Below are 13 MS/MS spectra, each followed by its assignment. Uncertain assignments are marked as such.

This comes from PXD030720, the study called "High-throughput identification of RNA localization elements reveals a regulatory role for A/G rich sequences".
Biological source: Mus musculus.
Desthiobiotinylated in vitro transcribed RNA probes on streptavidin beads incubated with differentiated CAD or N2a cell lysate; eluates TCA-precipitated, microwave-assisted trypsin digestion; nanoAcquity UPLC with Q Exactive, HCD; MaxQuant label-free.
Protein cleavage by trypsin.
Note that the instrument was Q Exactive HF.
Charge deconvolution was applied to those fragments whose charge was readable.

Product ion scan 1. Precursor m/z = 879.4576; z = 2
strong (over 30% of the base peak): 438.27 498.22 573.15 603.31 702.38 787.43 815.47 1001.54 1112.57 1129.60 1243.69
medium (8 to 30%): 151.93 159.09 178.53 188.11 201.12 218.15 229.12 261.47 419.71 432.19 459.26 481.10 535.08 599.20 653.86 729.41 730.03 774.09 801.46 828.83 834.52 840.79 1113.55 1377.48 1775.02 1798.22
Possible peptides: {"LDEGTIQWIVDQAAAK": "fairly confident"}
Modifications: none; Matched intensity: 51%; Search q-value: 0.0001
Identified fragments:
- 218.15: y2
- 603.31: y6
- 702.38: y7
- 815.47: y8
- 1001.54: y9
- 1129.60: y10
- 229.12: b2
- 1112.57: y10-NH3
- 498.22: b5-H2O
- 201.12: a2
- 159.09: immonium W

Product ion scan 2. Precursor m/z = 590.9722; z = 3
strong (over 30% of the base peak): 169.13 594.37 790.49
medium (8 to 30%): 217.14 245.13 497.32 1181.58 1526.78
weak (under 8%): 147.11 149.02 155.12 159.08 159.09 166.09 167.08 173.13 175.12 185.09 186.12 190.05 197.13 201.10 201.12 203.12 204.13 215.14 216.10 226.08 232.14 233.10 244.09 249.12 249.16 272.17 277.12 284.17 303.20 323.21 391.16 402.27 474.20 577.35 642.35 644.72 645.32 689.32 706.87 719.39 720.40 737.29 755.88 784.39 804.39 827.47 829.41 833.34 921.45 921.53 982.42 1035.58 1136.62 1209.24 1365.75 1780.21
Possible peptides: {"LMNEFTNMPVPPKPR": "confident"}
Modifications: none; Matched intensity: 74%; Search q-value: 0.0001
Identified fragments:
- 175.12: y1
- 272.17: y2
- 497.32: y4
- 249.16: y4(2+)
- 594.37: y5
- 790.49: y7
- 921.53: y8
- 1035.58: y9
- 1136.62: y10
- 642.35: y11(2+)
- 706.87: y12(2+)
- 1526.78: y13
- 829.41: y14(2+)
- 245.13: b2
- 577.35: y5-NH3
- 833.34: b7-NH3
- 217.14: a2
- 169.13: int(PV-CO)
- 197.13: int(PV)
- 216.10: int(TN)
- 226.08: int(NE-H2O)
- 244.09: int(NE)
- 249.12: int(FT)
- 277.12: int(EF)
- 323.21: int(PPK)
- 391.16: int(NEF)

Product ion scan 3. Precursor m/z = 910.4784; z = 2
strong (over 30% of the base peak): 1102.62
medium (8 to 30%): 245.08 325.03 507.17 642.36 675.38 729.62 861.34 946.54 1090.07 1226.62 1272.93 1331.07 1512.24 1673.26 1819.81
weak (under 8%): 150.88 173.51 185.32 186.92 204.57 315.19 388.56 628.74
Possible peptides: {"NTSSQTVGVATVGTQTIR": "tentative"}
Identified fragments:
- 675.38: y6
- 946.54: y9
- 1102.62: y11

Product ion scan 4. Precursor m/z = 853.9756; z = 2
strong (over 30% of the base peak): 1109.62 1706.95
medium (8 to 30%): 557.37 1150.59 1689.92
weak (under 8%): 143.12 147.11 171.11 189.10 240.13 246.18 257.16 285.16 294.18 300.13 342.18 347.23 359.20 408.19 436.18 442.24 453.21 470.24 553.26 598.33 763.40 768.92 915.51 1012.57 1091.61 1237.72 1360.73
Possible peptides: {"GLNGQKPPGATEPITVK": "confident"}
Modifications: none; Matched intensity: 91%; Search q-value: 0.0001
Identified fragments:
- 147.11: y1
- 246.18: y2
- 347.23: y3
- 557.37: y5
- 915.51: y9
- 1012.57: y10
- 1109.62: y11
- 1237.72: y12
- 768.92: y15(2+)
- 171.11: b2
- 285.16: b3
- 342.18: b4
- 470.24: b5
- 598.33: b6
- 1150.59: b12
- 1360.73: b14
- 1091.61: y11-H2O
- 453.21: b5-NH3
- 143.12: a2
- 257.16: a3
- 442.24: a5
- 1706.95: precursor
- 300.13: int(NGQ)
- 553.26: int(PPGATE)

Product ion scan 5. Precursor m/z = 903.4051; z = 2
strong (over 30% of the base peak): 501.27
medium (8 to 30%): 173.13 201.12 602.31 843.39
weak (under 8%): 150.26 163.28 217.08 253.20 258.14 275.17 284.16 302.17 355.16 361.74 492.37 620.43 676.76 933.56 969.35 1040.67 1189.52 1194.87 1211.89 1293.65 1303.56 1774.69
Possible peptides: {"SITSNNDDEDLTPEQK": "fairly confident"}
Modifications: none; Matched intensity: 75%; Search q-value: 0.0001
Identified fragments:
- 275.17: y2
- 501.27: y4
- 602.31: y5
- 1189.52: y10
- 1303.56: y11
- 201.12: b2
- 302.17: b3
- 258.14: y2-NH3
- 284.16: b3-H2O
- 173.13: a2
- 355.16: int(PEQ)

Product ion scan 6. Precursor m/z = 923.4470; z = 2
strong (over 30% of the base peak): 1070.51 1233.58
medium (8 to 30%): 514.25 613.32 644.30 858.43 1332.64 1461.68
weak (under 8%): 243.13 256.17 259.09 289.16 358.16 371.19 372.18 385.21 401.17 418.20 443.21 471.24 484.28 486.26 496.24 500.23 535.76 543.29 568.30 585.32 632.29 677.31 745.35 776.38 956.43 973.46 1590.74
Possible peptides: {"AALEEVYPDLTPEENR": "confident"}
Modifications: none; Matched intensity: 96%; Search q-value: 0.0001
Identified fragments:
- 289.16: y2
- 418.20: y3
- 644.30: y5
- 745.35: y6
- 858.43: y7
- 973.46: y8
- 1070.51: y9
- 535.76: y9(2+)
- 1233.58: y10
- 1332.64: y11
- 1461.68: y12
- 1590.74: y13
- 256.17: b3
- 385.21: b4
- 514.25: b5
- 613.32: b6
- 776.38: b7
- 956.43: y8-NH3
- 496.24: b5-H2O
- 486.26: a5
- 585.32: a6
- 243.13: int(LE)
- 259.09: int(EE)
- 358.16: int(EEV)
- 372.18: int(LEE)
- 443.21: int(ALEE)
- 471.24: int(LEEV)

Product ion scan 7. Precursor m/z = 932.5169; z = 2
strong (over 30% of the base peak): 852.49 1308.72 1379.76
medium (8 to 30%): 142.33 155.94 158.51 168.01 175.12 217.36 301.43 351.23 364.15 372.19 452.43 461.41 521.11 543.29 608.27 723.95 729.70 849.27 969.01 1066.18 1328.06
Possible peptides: {"ATGAAIAGQASLPVLPGVDR": "fairly confident"}
Modifications: none; Matched intensity: 57%; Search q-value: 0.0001
Identified fragments:
- 175.12: y1
- 543.29: y5
- 852.49: y8
- 1308.72: y13
- 1379.76: y14
- 372.19: b5

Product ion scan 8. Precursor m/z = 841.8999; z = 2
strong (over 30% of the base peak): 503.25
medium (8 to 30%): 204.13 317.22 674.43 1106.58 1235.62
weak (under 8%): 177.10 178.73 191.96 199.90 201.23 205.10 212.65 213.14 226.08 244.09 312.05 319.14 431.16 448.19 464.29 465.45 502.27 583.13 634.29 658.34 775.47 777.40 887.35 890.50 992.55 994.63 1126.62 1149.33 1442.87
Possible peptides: {"GFNEEDTDTPLFIGK": "confident"}
Modifications: none; Matched intensity: 39%; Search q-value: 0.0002
Identified fragments:
- 204.13: y2
- 317.22: y3
- 464.29: y4
- 674.43: y6
- 775.47: y7
- 890.50: y8
- 1106.58: y10
- 1235.62: y11
- 205.10: b2
- 319.14: b3
- 448.19: b4
- 431.16: b4-NH3
- 177.10: a2

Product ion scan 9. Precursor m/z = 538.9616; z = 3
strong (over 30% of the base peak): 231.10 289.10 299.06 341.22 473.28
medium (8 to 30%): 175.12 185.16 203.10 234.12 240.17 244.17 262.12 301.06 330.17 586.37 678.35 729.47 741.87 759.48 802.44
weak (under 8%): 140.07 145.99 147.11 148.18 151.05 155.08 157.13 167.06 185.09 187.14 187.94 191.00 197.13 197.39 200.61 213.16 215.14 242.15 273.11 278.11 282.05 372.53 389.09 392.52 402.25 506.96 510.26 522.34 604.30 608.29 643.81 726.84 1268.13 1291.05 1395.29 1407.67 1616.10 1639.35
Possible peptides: {"TEVIQLEDTLAQVR": "confident"}
Modifications: none; Matched intensity: 42%; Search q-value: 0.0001
Identified fragments:
- 175.12: y1
- 402.25: y3
- 473.28: y4
- 586.37: y5
- 802.44: y7
- 231.10: b2
- 330.17: b3
- 203.10: a2
- 341.22: int(VIQ)

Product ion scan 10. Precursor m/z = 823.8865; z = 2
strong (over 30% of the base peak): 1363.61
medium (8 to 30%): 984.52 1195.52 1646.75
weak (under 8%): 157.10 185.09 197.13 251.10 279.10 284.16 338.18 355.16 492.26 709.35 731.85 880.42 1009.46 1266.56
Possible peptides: {"SPVPAGEEGGELGEYR": "fairly confident"}
Modifications: none; Matched intensity: 78%; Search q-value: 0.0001
Identified fragments:
- 338.18: y2
- 880.42: y8
- 1009.46: y9
- 1195.52: y11
- 1266.56: y12
- 1363.61: y13
- 731.85: y14(2+)
- 185.09: b2
- 284.16: b3
- 157.10: a2
- 197.13: int(PV)
- 355.16: int(PAGE)

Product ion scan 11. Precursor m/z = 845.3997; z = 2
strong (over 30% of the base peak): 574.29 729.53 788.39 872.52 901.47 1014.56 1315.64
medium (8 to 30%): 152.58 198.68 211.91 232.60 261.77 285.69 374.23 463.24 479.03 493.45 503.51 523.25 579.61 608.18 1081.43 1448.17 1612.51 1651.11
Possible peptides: {"SDATADDLIDVVEGNR": "fairly confident"}
Modifications: none; Matched intensity: 40%; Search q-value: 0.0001
Identified fragments:
- 574.29: y5
- 788.39: y7
- 901.47: y8
- 1014.56: y9
- 1315.64: y12

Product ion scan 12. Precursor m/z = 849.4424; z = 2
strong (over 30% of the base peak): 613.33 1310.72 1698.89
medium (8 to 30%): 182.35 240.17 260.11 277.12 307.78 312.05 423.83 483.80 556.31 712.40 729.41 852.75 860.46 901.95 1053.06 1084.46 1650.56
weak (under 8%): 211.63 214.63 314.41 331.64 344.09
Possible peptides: {"AGMQPGLTMVVGPPGTGK": "fairly confident"}
Modifications: none; Matched intensity: 41%; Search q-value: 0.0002
Identified fragments:
- 556.31: y6
- 613.33: y7
- 712.40: y8
- 1310.72: y14
- 260.11: b3

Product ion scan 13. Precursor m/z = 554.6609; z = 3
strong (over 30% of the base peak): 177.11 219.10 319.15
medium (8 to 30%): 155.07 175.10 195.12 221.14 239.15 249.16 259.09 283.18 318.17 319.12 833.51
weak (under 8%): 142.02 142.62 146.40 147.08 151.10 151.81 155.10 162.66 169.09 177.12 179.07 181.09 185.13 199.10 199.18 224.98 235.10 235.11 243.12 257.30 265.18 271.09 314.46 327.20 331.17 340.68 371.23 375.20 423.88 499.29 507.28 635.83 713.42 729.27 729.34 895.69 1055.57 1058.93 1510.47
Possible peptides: {"EEPKVPPIRIQLSR": "tentative"}
Identified fragments:
- 259.09: b2
- 340.68: b6(2+)